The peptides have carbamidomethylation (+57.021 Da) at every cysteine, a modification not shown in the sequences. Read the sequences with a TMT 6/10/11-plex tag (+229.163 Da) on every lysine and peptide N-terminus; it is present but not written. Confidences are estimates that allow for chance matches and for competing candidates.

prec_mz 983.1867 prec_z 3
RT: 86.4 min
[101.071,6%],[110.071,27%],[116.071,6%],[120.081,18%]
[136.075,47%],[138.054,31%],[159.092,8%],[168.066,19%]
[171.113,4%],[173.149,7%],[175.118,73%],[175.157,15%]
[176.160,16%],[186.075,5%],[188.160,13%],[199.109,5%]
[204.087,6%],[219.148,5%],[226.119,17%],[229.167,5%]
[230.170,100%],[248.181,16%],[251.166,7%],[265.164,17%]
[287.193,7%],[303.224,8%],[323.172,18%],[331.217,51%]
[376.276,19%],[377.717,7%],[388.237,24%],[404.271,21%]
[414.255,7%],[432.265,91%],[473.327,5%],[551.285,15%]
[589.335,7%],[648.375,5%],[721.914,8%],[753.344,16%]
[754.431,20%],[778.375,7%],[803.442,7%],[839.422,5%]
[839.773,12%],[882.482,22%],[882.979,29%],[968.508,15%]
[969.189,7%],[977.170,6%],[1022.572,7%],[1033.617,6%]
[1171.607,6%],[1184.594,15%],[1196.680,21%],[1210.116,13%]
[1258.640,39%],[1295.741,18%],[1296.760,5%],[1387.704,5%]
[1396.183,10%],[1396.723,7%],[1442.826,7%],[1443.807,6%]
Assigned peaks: 175.118 y1 | 589.335 y5 | 1033.617 y7 | 1196.680 y8 | 1295.741 y9 | 648.375 y9 2+ | 1442.826 y10 | 721.914 y10 2+ | 803.442 y11 2+ | 882.482 y13 2+ | 1210.116 y19 2+ | 1258.640 y20 2+ | 331.217 b1 | 432.265 b2 | 754.431 b5 | 1184.594 b9 | 414.255 b2-H2O | 1171.607 b17-NH3 2+ | 303.224 a1 | 404.271 a2 | 977.170 precursor-H2O 3+ | 171.113 int TP-CO | 199.109 int TP | 226.119 int PQ | 323.172 int PPQ | 551.285 int PPQLD | 101.071 imm. Q | 120.081 imm. F | 136.075 imm. Y | 230.170 tag ion | 882.979 y13 2+ M+1
Peptide call: TTPPQLDSDGTYFVYSKLSVDR, probability 99%
PTMs: only the fixed ones
Calculated monoisotopic mass: 2946.5380 Da
Precursor mass error: +0.1 ppm
Share of listed intensity explained: 66%
Measured neutral mass: 2946.538 Da
Order taken from the database: P4-Q5, L6-D9, G10-T11, S16-K17, L18-D21

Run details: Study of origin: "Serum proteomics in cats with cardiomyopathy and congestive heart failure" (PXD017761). Species sampled: Felis catus. Conditions of this sample: material: serum. The digestion used trypsin. MS instrument: Q Exactive.